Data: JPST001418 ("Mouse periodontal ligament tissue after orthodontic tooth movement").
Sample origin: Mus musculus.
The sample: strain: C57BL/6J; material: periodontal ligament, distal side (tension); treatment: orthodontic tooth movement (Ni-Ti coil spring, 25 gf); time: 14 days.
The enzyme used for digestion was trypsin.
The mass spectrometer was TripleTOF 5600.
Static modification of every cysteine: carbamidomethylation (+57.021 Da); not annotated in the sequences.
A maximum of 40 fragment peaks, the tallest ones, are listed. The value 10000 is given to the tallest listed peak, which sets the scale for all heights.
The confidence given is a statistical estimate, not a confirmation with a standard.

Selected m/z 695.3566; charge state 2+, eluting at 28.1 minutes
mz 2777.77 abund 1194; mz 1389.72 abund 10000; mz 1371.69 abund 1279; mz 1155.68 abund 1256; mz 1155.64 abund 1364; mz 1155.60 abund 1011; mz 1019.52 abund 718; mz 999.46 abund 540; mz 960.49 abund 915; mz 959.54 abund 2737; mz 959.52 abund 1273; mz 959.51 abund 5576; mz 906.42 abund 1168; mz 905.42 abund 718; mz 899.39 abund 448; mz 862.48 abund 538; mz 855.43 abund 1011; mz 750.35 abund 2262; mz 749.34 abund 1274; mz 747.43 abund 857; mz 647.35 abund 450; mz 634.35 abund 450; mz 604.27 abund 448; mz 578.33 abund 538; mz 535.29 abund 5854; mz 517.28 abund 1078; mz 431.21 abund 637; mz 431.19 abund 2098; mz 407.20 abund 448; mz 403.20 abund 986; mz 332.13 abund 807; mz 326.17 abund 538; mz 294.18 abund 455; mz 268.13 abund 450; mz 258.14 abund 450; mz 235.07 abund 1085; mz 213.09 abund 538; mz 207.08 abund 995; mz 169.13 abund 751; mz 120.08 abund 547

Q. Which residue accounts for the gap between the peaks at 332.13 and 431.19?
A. Observed difference: 99.06. Matching residue: valine (V). Residue mass: 99.07.

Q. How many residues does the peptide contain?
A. Number of residues: 13.

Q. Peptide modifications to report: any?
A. Yes; oxidation on M1.

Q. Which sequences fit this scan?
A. M(+15.99)SPVPDLVPGSFK
Posterior probability: 0.99

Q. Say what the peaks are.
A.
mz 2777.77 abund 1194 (unassigned); mz 1389.72 abund 10000 (unassigned); mz 1371.69 abund 1279 (unassigned); mz 1155.68 abund 1256 (unassigned); mz 1155.64 abund 1364 (y11); mz 1155.60 abund 1011 (unassigned); mz 1019.52 abund 718 (unassigned); mz 999.46 abund 540 (unassigned); mz 960.49 abund 915 (unassigned); mz 959.54 abund 2737 (unassigned); mz 959.52 abund 1273 (y9); mz 959.51 abund 5576 (unassigned); mz 906.42 abund 1168 (unassigned); mz 905.42 abund 718 (unassigned); mz 899.39 abund 448 (unassigned); mz 862.48 abund 538 (y8); mz 855.43 abund 1011 (b8); mz 750.35 abund 2262 (unassigned); mz 749.34 abund 1274 (unassigned); mz 747.43 abund 857 (y7); mz 647.35 abund 450 (unassigned); mz 634.35 abund 450 (y6); mz 604.27 abund 448 (unassigned); mz 578.33 abund 538 (y11^2); mz 535.29 abund 5854 (y5); mz 517.28 abund 1078 (y5-H2O); mz 431.21 abund 637 (unassigned); mz 431.19 abund 2098 (b4); mz 407.20 abund 448 (unassigned); mz 403.20 abund 986 (a4); mz 332.13 abund 807 (b3); mz 326.17 abund 538 (internal PDL); mz 294.18 abund 455 (y2); mz 268.13 abund 450 (b3-CH4SO); mz 258.14 abund 450 (unassigned); mz 235.07 abund 1085 (unassigned); mz 213.09 abund 538 (unassigned); mz 207.08 abund 995 (a2); mz 169.13 abund 751 (unassigned); mz 120.08 abund 547 (imm F)